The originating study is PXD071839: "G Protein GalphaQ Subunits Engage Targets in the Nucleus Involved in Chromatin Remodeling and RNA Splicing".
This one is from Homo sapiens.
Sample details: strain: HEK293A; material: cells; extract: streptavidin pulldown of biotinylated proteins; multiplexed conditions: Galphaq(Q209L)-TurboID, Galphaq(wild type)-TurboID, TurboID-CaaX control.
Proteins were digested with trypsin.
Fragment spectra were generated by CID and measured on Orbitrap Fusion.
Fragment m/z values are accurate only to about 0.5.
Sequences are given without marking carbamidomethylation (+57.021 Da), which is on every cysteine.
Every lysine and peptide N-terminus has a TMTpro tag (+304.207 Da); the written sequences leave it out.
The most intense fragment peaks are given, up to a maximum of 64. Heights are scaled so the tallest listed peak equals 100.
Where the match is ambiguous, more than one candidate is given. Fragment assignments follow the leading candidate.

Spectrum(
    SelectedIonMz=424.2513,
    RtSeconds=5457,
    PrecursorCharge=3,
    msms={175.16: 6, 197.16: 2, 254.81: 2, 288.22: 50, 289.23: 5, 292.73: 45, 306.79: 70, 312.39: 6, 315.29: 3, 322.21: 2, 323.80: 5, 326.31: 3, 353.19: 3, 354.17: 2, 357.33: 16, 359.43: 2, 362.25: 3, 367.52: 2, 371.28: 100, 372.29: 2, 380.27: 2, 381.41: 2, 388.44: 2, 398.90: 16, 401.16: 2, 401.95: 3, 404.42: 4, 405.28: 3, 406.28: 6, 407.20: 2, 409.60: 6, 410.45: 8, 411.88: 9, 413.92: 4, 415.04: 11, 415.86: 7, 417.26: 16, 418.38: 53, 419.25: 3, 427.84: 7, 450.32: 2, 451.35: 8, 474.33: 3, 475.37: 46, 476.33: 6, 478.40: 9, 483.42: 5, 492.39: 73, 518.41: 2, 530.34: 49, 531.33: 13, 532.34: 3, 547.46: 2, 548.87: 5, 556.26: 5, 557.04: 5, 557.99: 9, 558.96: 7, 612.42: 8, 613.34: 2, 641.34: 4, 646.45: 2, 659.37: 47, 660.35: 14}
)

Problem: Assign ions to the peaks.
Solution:
y1	175.16
y2	288.22
b3++	306.79
b4++	371.28
y6++	398.90
y3	417.26
b2	475.37
b2 isotope	476.33
b6++	492.39
y4	530.34
y4 isotope	531.33
b7++	548.87
b3	612.42
b3 isotope	613.34
y5	659.37
y5 isotope	660.35

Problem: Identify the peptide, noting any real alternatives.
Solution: LGHELELR
Confidence: very high, 99%
Other contenders: none found

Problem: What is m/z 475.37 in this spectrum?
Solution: Ion: b2. m/z: 475.37. Corresponds to the first 2 residues (LG), charge 1+.

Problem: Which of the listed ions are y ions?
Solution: y1, y2, y3, y4, y5 and y6.

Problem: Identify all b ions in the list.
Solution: b2, b3, b4, b6 and b7.